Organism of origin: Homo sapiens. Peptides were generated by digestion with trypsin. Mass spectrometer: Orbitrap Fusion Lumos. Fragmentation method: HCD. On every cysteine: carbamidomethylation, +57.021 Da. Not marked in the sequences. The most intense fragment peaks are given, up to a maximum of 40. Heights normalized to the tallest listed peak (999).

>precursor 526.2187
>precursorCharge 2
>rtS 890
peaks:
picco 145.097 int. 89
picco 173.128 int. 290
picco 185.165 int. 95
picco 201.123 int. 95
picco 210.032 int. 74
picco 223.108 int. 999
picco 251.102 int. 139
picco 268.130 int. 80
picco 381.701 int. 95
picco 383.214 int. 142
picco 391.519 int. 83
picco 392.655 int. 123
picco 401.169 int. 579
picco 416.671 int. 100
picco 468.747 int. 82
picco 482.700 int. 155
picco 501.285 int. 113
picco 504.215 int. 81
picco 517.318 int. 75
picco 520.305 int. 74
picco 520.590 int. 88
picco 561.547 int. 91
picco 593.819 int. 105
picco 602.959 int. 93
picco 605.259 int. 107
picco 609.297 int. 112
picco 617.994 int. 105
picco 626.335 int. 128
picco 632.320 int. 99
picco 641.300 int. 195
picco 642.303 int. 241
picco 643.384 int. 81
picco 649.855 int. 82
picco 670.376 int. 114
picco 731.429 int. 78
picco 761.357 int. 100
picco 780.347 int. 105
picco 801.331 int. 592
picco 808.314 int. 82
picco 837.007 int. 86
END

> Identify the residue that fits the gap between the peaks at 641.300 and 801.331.
It works out to 160.031, which fits cysteine (C) with carbamidomethylation (residue mass 160.031).

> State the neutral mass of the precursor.
Multiplying (m/z − 1.00728) by 2 gives a neutral mass of 1050.423 Da.

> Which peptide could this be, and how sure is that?
  SYCEEHAR | fairly confident, 95%

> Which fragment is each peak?
223.108 [a2], 251.102 [b2], 383.214 [y3], 392.655 [y6-NH3 2+], 401.169 [y6 2+], 482.700 [y7 2+], 641.300 [y5], 801.331 [y6]

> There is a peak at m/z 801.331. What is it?
The identity of the m/z 801.331 peak is y6: the last 6 residues (CEEHAR), charge 1+.

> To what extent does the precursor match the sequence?
The calculated m/z equals 526.2167; accordingly, the error equals +3.8 ppm.

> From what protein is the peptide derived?
Guanine nucleotide-binding protein G(I)/G(S)/G(O) subunit gamma-12 (GNG12, Q9UBI6), residues 41 to 48.